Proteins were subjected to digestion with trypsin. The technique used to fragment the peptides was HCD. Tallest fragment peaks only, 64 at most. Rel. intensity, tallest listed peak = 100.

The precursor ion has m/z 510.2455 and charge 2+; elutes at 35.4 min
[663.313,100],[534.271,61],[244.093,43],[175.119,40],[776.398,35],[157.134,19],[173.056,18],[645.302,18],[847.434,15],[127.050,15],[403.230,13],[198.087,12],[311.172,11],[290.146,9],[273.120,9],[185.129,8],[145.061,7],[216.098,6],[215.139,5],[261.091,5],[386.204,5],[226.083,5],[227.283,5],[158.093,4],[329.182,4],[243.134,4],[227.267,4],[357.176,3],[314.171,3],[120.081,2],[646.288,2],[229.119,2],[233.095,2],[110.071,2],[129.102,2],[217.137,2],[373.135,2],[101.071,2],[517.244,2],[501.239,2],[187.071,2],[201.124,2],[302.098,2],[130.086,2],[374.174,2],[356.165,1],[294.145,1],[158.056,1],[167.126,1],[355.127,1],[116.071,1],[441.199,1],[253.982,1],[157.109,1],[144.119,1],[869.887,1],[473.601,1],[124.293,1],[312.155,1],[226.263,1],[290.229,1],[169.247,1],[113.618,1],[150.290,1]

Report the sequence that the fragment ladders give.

The neutral mass of the precursor (m/z 510.2455, 2+) is 1018.476 Da.

The y series is read from the C-terminus and starts from water plus a proton (19.018):
y1 175.119: +156.101 = R
y2 290.146: +115.027 = D
y3 403.230: +113.084 = L/I
y4 534.271: +131.041 = M
y5 663.313: +129.042 = E
y6 776.398: +113.085 = L/I
y7 847.434: +71.036 = A
From: last y ion; to: whole peptide (MH+); difference: 172.05 = a mass that would fit D + G

With a proton (1.007) as the starting point, the b ladder from the N-terminus reads:
b2 173.056: +172.049 = a mass that would fit D + G
b3 244.093: +71.037 = A
b4 357.176: +113.083 = L/I

Reading, N- to C-terminus: [172.049 Da]ALEMLDR (unresolved stretches are given as masses). I and L are not distinguished.

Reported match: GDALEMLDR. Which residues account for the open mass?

172.049 Da is GD, whose residues add up to 172.048.
Its calculated mass is 1018.475 Da, and the precursor gives 1018.476.

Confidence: 99%
Labelled peaks: 145.06 (a2) | 157.11 (y1-H2O) | 157.13 (internal-AL-CO) | 158.09 (y1-NH3) | 173.06 (b2) | 175.12 (y1) | 185.13 (internal-AL) | 187.07 (internal-DA) | 201.12 (internal-LD-CO) | 215.14 (internal-LE-CO) | 216.10 (a3) | 226.08 (b3-H2O) | 229.12 (internal-LD) | 233.10 (internal-EM-CO) | 243.13 (internal-LE) | 244.09 (b3) | 261.09 (internal-EM) | 273.12 (y2-NH3) | 290.15 (y2) | 314.17 (internal-ALE) | 329.18 (a4) | 356.17 (internal-LEM-H2O) | 357.18 (b4) | 374.17 (internal-LEM) | 386.20 (y3-NH3) | 403.23 (y3) | 501.24 (precursor-H2O++) | 517.24 (y4-NH3) | 534.27 (y4) | 645.30 (y5-H2O) | 646.29 (y5-NH3) | 663.31 (y5) | 776.40 (y6) | 847.43 (y7)